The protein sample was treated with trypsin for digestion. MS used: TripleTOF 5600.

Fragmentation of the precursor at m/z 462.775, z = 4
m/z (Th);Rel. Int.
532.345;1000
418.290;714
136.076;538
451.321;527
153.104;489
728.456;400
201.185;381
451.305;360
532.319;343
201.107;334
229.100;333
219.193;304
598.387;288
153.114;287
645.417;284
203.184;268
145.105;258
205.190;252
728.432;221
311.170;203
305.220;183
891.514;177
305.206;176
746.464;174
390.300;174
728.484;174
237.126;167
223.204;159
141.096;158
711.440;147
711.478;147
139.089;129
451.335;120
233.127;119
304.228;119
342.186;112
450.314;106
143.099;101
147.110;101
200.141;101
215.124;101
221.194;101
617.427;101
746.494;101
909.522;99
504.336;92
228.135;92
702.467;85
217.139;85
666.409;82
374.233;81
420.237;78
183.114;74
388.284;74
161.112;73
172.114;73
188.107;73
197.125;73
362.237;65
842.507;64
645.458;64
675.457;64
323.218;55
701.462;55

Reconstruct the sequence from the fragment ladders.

The 4+ precursor ion, m/z 462.775, has neutral mass 1847.071 Da.

The y ions, taken from the C-terminus, build up from water plus a proton (19.018):
y1 451.321: +432.303 = K(+304.21)
y2 598.387: +147.066 = F
y3 711.478: +113.091 = L/I
y4 842.507: +131.029 = M
Taking the last y ion from MH+ leaves 1005.57 = unidentified residues

Reading from the N-terminal end, the b series starts at a proton (1.007):
b1 418.290: +417.283 = L/I with the terminal +304.21
b2 532.345: +114.055 = N
b3 645.417: +113.072 = L/I
b4 746.464: +101.047 = T
b5 909.522: +163.058 = Y

b 909.522 plus y 842.507 differs from the neutral mass plus two protons by 97.06 = P

So the match is [+304.2054]-LNITYPMLFK[+304.2054], and its mass works out to 1847.084 Da. Telling L from I takes more than these masses.

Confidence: 0.99
Peak identities: 136.076 [immonium Y], 342.186 [int(PML)], 390.300 [a1], 418.290 [b1], 451.321 [y1], 504.336 [a2], 532.345 [b2], 598.387 [y2], 617.427 [a3], 645.417 [b3], 711.478 [y3], 728.456 [b4-H2O], 746.464 [b4], 842.507 [y4], 891.514 [b5-H2O], 909.522 [b5]